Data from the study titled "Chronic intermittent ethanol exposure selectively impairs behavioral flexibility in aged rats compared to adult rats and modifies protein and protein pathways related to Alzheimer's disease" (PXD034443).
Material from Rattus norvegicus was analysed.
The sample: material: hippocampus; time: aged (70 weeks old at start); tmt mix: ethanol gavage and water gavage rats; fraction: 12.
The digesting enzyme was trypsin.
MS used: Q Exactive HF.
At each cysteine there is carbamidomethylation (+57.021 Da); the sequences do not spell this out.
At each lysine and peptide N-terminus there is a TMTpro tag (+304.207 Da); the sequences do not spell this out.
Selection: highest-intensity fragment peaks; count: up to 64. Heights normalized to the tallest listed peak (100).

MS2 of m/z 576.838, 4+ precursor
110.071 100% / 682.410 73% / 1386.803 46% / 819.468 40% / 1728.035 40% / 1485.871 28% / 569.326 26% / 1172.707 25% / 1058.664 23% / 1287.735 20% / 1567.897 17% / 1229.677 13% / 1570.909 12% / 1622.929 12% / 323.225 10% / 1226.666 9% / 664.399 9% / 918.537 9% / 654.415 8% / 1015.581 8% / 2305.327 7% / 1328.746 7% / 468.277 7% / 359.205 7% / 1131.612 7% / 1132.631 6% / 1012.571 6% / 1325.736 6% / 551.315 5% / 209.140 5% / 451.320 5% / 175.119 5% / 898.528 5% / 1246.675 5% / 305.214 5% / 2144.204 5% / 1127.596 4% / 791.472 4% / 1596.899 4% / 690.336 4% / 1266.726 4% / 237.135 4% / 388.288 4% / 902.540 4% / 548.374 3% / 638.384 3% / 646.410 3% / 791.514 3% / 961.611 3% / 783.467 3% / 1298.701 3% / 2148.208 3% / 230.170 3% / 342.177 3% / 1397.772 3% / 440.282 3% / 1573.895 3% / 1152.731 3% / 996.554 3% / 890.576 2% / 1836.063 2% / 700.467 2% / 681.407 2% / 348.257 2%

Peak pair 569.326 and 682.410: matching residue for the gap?
They sit 113.084 apart, and that matches leucine or isoleucine (L/I) (residue mass 113.084).

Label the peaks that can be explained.
175.119 is y1+; 359.205 is y3+; 890.576 is y5+; 961.611 is y6+; 1058.664 is y7+; 1172.707 is y8+; 1287.735 is y9+; 1386.803 is y10+; 1485.871 is y11+; 1622.929 is y12+; 468.277 is b1+; 569.326 is b2+; 682.410 is b3+; 819.468 is b4+; 918.537 is b5+; 1132.631 is b7+; 1246.675 is b8+; 342.177 is y3-NH3+; 551.315 is b2-H2O+; 664.399 is b3-H2O+; 440.282 is a1+; 654.415 is a3+; 791.472 is a4+; 209.140 is int. HV-CO; 237.135 is int. HV; 700.467 is int. PAVK; 110.071 is imm. H; 305.214 is intact tag

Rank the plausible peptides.
YTLHVVDNPAVKPSR
Conf.: very high
Competing matches: -

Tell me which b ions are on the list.
b1, b2, b3, b4, b5, b7 and b8.

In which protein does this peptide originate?
eEF1A lysine and N-terminal methyltransferase (Mettl13, A0A8I5ZV13), residues 283 to 297.

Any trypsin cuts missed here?
The peptide contains none.